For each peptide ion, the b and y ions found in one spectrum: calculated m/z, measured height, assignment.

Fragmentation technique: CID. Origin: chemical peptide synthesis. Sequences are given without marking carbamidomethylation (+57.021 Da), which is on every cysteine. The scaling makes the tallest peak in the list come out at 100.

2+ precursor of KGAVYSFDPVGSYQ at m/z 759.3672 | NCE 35
257.161 2 b(3)
310.140 17 y(2)
356.229 8 b(4)
377.200 1 b(7)^2
397.172 7 y(3)
454.193 20 y(4)
483.240 2 b(9)^2
519.293 16 b(5)
553.262 2 y(5)
561.285 5 b(11)^2
604.801 8 b(12)^2
606.325 9 b(6)
650.314 43 y(6)
686.333 100 b(13)^2
753.393 7 b(7)
765.341 3 y(7)
868.420 48 b(8)
912.410 13 y(8)
965.473 3 b(9)
999.442 17 y(9)
1064.541 64 b(10)
1121.563 27 b(11)
1162.505 12 y(10)
1208.595 29 b(12)
1261.573 2 y(11)
1332.611 1 y(12)
1371.658 52 b(13)
1389.632 1 y(13)

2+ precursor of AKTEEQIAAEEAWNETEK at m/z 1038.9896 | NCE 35
301.187 1 b(3)
377.203 6 y(3)
430.230 3 b(4)
506.246 3 y(4)
536.269 1 b(10)^2
559.272 6 b(5)
568.249 1 y(9)^2
600.791 1 b(11)^2
620.289 15 y(5)
636.309 1 b(12)^2
639.286 1 y(11)^2
687.331 6 b(6)
729.349 3 b(13)^2
800.415 30 b(7)
806.368 23 y(6)
824.378 1 y(14)^2
850.892 2 b(15)^2
871.452 22 b(8)
877.405 30 y(7)
888.900 1 y(15)^2
901.416 2 b(16)^2
939.424 1 y(16)^2
942.489 21 b(9)
965.937 2 b(17)^2
1003.471 4 y(17)^2
1006.448 36 y(8)
1071.532 18 b(10)
1135.490 42 y(9)
1200.574 19 b(11)
1206.527 65 y(10)
1271.611 18 b(12)
1277.564 100 y(11)
1390.649 30 y(12)
1457.691 15 b(13)
1518.707 18 y(13)
1571.734 4 b(14)
1647.750 10 y(14)
1700.776 7 b(15)
1776.792 4 y(15)
1801.824 2 b(16)
1877.840 7 y(16)
1930.866 2 b(17)

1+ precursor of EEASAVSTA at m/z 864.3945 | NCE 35
259.092 2 b(2)
278.135 1 y(3)
330.130 12 b(3)
377.203 2 y(4)
417.162 5 b(4)
448.240 2 y(5)
488.199 14 b(5)
535.272 8 y(6)
587.267 100 b(6)
606.309 6 y(7)
674.299 27 b(7)
735.352 1 y(8)
775.347 38 b(8)

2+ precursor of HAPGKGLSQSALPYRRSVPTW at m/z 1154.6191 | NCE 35
403.198 3 y(3)
661.378 3 b(7)
704.373 1 b(14)^2
745.399 7 y(6)
748.410 3 b(8)
782.423 1 b(15)^2
876.469 6 b(9)
880.976 8 y(15)^2
901.500 2 y(7)
903.990 3 b(17)^2
909.487 8 y(16)^2
953.524 12 b(18)^2
963.501 4 b(10)
973.534 9 y(17)^2
1002.045 9 y(18)^2
1002.050 9 b(19)^2
1034.538 4 b(11)
1050.571 100 y(19)^2
1052.574 37 b(20)^2
1064.564 1 y(8)
1086.090 16 y(20)^2
1161.616 4 y(9)
1244.675 1 b(13)
1274.700 2 y(10)
1345.738 3 y(11)
1407.738 2 b(14)
1432.770 3 y(12)
1560.828 1 y(13)
1563.839 6 b(15)
1647.860 2 y(14)
1817.966 2 y(16)

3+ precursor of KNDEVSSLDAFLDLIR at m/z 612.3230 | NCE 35
175.119 6 y(1)
201.147 1 y(3)^2
243.145 4 b(2)
244.111 2 b(4)^2
288.203 34 y(2)
293.645 1 b(5)^2
315.203 3 y(5)^2
337.161 1 b(6)^2
358.172 2 b(3)
380.677 1 b(7)^2
388.737 12 y(6)^2
401.287 17 y(3)
424.255 6 y(7)^2
437.219 3 b(8)^2
487.215 4 b(4)
494.733 16 b(9)^2
516.314 100 y(4)
530.251 52 b(10)^2
538.311 5 y(9)^2
581.827 11 y(10)^2
586.283 40 b(5)
603.786 56 b(11)^2
625.343 2 y(11)^2
629.398 81 y(5)
660.328 60 b(12)^2
673.315 5 b(6)
717.841 26 b(13)^2
739.398 1 y(13)^2
760.347 9 b(7)
774.383 52 b(14)^2
776.466 54 y(6)
796.912 2 y(14)^2
830.925 52 b(15)^2
847.504 11 y(7)
853.933 2 y(15)^2
873.431 7 b(8)
962.531 22 y(8)
988.458 7 b(9)
1059.495 10 b(10)
1075.615 1 y(9)
1206.564 3 b(11)
1249.679 1 y(11)
1547.759 1 b(14)

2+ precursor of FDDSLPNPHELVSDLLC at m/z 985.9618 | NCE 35
292.133 3 y(2)
378.130 4 b(3)
405.217 3 y(3)
465.162 1 b(4)
512.230 1 b(9)^2
520.244 1 y(4)
543.268 1 y(9)^2
576.751 2 b(10)^2
578.246 15 b(5)
607.276 7 y(5)
675.298 1 b(6)
682.828 1 b(12)^2
697.343 8 y(12)^2
706.344 3 y(6)
726.344 1 b(13)^2
753.885 3 y(13)^2
789.341 6 b(7)
797.401 9 y(14)^2
819.428 5 y(7)
840.399 27 b(15)^2
886.394 1 b(8)
896.941 100 b(16)^2
912.428 3 y(16)^2
948.471 2 y(8)
1023.453 3 b(9)
1085.530 2 y(9)
1152.496 3 b(10)
1182.582 18 y(10)
1265.580 6 b(11)
1296.625 3 y(11)
1364.648 27 b(12)
1393.678 56 y(12)
1451.680 6 b(13)
1506.762 3 y(13)
1566.707 8 b(14)
1593.794 1 y(14)
1679.791 22 b(15)
1792.875 12 b(16)

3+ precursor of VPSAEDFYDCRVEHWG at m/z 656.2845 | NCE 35
197.128 2 b(2)
200.092 1 y(3)^2
262.119 7 y(2)
284.160 2 b(3)
314.148 1 y(5)^2
355.198 1 b(4)
392.198 1 y(6)^2
399.178 4 y(3)
472.214 67 y(7)^2
484.240 2 b(5)
528.220 4 y(4)
529.727 4 y(8)^2
599.267 9 b(6)
611.259 8 y(9)^2
627.289 7 y(5)
670.782 1 b(11)^2
684.793 23 y(10)^2
720.317 2 b(12)^2
742.307 17 y(11)^2
746.336 6 b(7)
783.390 2 y(6)
784.838 4 b(13)^2
806.828 23 y(12)^2
842.346 26 y(13)^2
853.367 45 b(14)^2
885.862 100 y(14)^2
909.399 2 b(8)
934.389 37 y(15)^2
943.420 4 y(7)
946.407 1 b(15)^2
1024.426 15 b(9)
1058.447 1 y(8)
1184.456 1 b(10)
1221.511 1 y(9)
1340.558 1 b(11)
1368.579 1 y(10)
1439.626 1 b(12)
1483.606 1 y(11)
1568.669 1 b(13)

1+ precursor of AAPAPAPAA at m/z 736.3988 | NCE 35
240.134 2 b(3)
258.145 17 y(3)
311.171 5 b(4)
329.182 1 y(4)
408.224 5 b(5)
426.235 58 y(5)
479.261 43 b(6)
497.272 1 y(6)
576.314 2 b(7)
594.325 100 y(7)
647.351 19 b(8)
665.362 1 y(8)

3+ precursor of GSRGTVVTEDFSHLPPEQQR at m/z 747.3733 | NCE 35
216.122 1 y(3)^2
230.119 1 b(5)^2
279.653 1 b(6)^2
301.162 2 b(3)
303.178 1 y(2)
329.169 1 y(5)^2
329.188 1 b(7)^2
358.183 1 b(4)
377.696 7 y(6)^2
431.236 6 y(3)
434.238 2 y(7)^2
444.233 1 b(9)^2
502.767 5 y(8)^2
546.283 2 y(9)^2
558.299 2 b(6)
560.279 6 y(4)
575.280 2 b(11)^2
619.817 9 y(10)^2
657.331 17 y(5)
657.368 17 b(7)
677.331 4 y(11)^2
687.326 56 b(13)^2
754.384 100 y(6)
758.416 2 b(8)
792.376 3 y(13)^2
792.394 3 b(15)^2
867.468 18 y(7)
887.458 9 b(9)
891.444 1 y(15)^2
905.442 3 b(17)^2
969.471 2 b(18)^2
970.479 4 y(17)^2
1002.485 12 b(10)
1004.527 7 y(8)
1033.500 5 b(19)^2
1048.530 1 y(18)^2
1091.559 2 y(9)
1092.046 2 y(19)^2
1149.553 6 b(11)
1236.585 9 b(12)
1238.628 2 y(10)
1353.655 1 y(11)
1373.644 1 b(13)
1486.729 4 b(14)
1809.877 1 b(17)

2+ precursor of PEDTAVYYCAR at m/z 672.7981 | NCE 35
227.103 7 b(2)
246.156 2 y(2)
342.130 37 b(3)
406.187 14 y(3)
416.195 1 y(6)^2
443.177 9 b(4)
502.237 1 y(8)^2
514.214 28 b(5)
569.250 40 y(4)
613.283 38 b(6)
624.272 2 y(10)^2
732.313 100 y(5)
776.346 13 b(7)
831.382 67 y(6)
902.419 29 y(7)
939.409 5 b(8)
1003.467 14 y(8)
1099.440 2 b(9)
1118.494 35 y(9)
1170.477 3 b(10)
1247.536 6 y(10)

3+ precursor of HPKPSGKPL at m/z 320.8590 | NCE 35
132.102 1 y(1)
179.128 1 y(3)^2
182.111 1 b(3)^2
207.639 1 y(4)^2
229.155 4 y(2)
230.637 3 b(4)^2
235.119 9 b(2)
251.155 1 y(5)^2
274.153 1 b(5)^2
299.682 31 y(6)^2
357.250 1 y(3)
363.214 4 b(3)
363.729 4 y(7)^2
366.711 10 b(7)^2
412.255 100 y(8)^2
414.271 6 y(4)
415.238 7 b(8)^2
460.267 1 b(4)
501.303 4 y(5)
547.299 1 b(5)
598.356 39 y(6)
604.320 1 b(6)
726.451 1 y(7)
732.415 1 b(7)